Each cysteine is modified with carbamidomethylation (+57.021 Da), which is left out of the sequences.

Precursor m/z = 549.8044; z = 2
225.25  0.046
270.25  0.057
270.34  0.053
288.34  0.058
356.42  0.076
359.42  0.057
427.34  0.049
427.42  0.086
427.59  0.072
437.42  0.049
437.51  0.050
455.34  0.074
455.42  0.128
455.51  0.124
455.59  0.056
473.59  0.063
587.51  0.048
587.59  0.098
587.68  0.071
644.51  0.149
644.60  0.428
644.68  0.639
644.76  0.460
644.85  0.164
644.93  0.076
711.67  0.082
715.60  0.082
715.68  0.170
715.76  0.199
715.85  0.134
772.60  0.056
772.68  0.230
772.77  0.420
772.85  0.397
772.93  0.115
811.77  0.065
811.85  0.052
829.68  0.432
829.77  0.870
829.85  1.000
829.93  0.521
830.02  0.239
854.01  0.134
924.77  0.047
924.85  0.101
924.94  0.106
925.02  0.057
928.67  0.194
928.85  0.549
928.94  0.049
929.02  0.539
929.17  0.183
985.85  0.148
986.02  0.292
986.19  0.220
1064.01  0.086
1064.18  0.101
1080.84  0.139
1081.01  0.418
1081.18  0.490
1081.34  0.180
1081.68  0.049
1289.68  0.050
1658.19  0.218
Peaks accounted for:
  288.34 y2+ +IR
  359.42 y3+ +A
  473.59 y4+ +N
  587.59 y5+ +N
  644.68 y6+ +G
  715.76 y7+ +A
  772.77 y8+ +G
  829.85 y9+ +G
  928.85 y10+ +V
  985.85 y11+ +G
  811.77 b10+
  924.94 b11+ +I
  437.51 b6-H2O+
  356.42 a5+
  427.59 a6+
  455.42 b6+ or y4-H2O+
Best candidate: LGVGGAGNNAIR
Reliability: 0.90
Modifications: none | Molecular formula: C45H79N17O15 | Calculated mass: 1097.5942 Da | Precursor error: +0.1 ppm | Share of listed intensity explained: 29% | Backbone bonds with an ion: 11 of 11 | Observed mass: 1097.594 Da | Specificity: one end was not made by the enzyme

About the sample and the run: The study covers Mycoplasmoides genitalium G37 and Mycoplasma mycoides subsp. capri str. GM12. Sample conditions: strain: JCVI-Syn3A; material: membrane-enriched cell fraction; genotype: synthetic minimal genome; medium: SP4 medium with 3 mg/mL maltose; time: stationary phase; extract: trypsin/Lys-C digest, C18 cleanup. The proteins underwent trypsin digestion. Acquisition instrument: LTQ Orbitrap Velos Pro. The fragment scans are low resolution (about ±0.5 m/z).